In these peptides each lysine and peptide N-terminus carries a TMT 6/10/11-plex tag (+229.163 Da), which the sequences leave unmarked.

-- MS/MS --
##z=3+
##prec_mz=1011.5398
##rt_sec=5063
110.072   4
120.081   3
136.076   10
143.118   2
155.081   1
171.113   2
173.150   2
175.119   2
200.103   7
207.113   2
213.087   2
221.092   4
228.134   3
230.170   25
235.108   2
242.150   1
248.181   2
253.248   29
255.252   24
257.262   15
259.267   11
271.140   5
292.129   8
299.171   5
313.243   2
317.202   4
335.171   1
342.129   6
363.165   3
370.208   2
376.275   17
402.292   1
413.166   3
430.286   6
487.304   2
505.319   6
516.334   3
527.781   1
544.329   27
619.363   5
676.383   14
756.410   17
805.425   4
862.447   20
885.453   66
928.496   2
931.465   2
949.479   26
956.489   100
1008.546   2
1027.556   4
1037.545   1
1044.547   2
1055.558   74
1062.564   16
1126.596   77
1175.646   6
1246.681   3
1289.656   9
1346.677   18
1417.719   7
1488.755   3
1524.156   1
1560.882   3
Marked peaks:
y_1 +K: 376.275
y_2 +E: 505.319
y_3 +N: 619.363
y_4 +G: 676.383
y_5 +E: 805.425
y_6 +G: 862.447
y_7 +S: 949.479
y_8 +L: 1062.564
y_9 +I: 1175.646
y_10 +A: 1246.681
b_1 +S: 317.202
b_2 +I: 430.286
b_3 +N: 544.329
b_5 +PD: 756.410
b_6 +E: 885.453
b_7 +A: 956.489
b_8 +V: 1055.558
b_9 +A: 1126.596
b_10 +Y: 1289.656
b_11 +G: 1346.677
b_12 +A: 1417.719
b_13 +A: 1488.755
y_2-H2O: 487.304
y_7-H2O: 931.465
y_8-H2O: 1044.547
b_8-H2O: 1037.545
a_2: 402.292
a_3: 516.334
a_7: 928.496
a_8: 1027.556
internal AV-CO: 143.118
internal AV: 171.113
internal QA: 200.103
internal AY-CO: 207.113
internal PD: 213.087
internal YG: 221.092
internal IN: 228.134
internal AY: 235.108
internal AVA: 242.150
internal QAA: 271.140
internal AYG: 292.129
internal AVQ: 299.171
internal PDE: 342.129
internal AYGA: 363.165
internal AAVQ: 370.208
internal PDEA: 413.166
immonium Y: 136.076
tag ion: 230.170
Leading candidate: SINPDEAVAYGAAVQAAILSGEGNEK (secure)
Formula: C126[13C]8H216N32[15N]2O45 | Calculated mass: 3031.5868 Da | Mass error: +3.6 ppm | Explained intensity: 86% | Bonds covered: 22 of 25 | Observed mass: 3031.598 Da | Order taken from the database: P4-D5, V14-A16

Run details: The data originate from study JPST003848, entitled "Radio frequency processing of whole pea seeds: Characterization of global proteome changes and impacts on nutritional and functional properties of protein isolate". The sample was taken from Lathyrus oleraceus subsp. oleraceus. Recorded for this sample: material: seed protein isolate. The sample was digested using trypsin. Recorded on Q Exactive.